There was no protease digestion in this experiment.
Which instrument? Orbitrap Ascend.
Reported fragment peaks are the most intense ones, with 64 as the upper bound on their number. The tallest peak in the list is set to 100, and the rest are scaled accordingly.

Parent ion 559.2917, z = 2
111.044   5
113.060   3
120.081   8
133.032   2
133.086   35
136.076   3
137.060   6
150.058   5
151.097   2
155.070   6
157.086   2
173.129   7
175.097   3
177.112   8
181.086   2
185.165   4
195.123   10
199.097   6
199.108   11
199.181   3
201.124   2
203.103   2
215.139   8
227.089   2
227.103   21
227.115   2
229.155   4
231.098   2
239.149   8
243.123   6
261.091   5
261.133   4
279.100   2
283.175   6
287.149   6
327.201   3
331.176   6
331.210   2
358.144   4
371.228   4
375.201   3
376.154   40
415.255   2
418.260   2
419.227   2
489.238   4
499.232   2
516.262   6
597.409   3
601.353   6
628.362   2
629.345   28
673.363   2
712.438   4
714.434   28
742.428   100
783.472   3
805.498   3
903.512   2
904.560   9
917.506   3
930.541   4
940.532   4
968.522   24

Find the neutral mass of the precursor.
Neutral mass = 2 × (m/z − 1.00728) = 1116.569 Da.

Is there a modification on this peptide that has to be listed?
No modification to report.

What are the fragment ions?
150.058: y1+ +M
279.100: y2+ +E
376.154: y3+ +P
489.238: y4+ +L
516.262: b4+
629.345: b5+ +I
742.428: b6+ +L
968.522: b8+ +PE
261.091: y2-H2O+
358.144: y3-H2O+
499.232: b4-NH3+
601.353: a5+
714.434: a6+
940.532: a8+
199.108: int(PE-CO)
227.103: int(PE)

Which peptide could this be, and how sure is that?
1. RDMIILPEM, almost certain, 99%